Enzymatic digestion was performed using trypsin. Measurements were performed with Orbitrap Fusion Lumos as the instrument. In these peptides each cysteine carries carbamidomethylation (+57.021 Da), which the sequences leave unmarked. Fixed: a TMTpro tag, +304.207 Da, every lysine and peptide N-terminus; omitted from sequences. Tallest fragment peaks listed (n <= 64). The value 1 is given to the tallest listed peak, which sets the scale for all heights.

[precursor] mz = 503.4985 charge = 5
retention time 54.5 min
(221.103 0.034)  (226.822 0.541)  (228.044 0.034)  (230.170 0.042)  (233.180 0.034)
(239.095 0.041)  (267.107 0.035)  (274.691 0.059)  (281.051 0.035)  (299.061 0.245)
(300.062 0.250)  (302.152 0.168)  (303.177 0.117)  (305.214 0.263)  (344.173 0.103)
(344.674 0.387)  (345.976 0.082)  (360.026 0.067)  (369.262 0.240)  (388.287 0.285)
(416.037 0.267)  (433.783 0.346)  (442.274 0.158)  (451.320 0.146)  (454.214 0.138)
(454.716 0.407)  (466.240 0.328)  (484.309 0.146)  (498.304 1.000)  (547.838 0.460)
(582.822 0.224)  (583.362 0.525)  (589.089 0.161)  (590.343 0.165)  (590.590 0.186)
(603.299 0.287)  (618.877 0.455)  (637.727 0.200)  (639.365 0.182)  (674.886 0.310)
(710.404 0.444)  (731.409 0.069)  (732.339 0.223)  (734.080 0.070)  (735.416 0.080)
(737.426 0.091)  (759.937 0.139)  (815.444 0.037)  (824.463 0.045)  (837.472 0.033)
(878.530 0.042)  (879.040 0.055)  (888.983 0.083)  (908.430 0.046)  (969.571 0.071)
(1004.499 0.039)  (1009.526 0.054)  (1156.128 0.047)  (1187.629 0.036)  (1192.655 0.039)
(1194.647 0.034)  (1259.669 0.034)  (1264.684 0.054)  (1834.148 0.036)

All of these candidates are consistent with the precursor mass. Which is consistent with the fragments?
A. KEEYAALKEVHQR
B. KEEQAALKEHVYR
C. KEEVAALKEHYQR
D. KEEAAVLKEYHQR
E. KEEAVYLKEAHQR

C, peptide KEEVAALKEHYQR.

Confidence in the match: 99%
Peak identities: 303.177: y2+ +QR; 466.240: y3+ +Y; 603.299: y4+ +H; 302.152: y4++; 732.339: y5+ +E; 582.822: y6++ +K; 639.365: y7++ +L; 674.886: y8++ +A; 710.404: y9++ +A; 759.937: y10++ +V; 824.463: y11++ +E; 888.983: y12++ +E; 369.262: b1++ +K; 433.783: b2++ +E; 498.304: b3++ +E; 547.838: b4++ +V; 583.362: b5++ +A; 618.877: b6++ +A; 637.727: b9+++ +LKE; 267.107: int(EH); 305.214: intact tag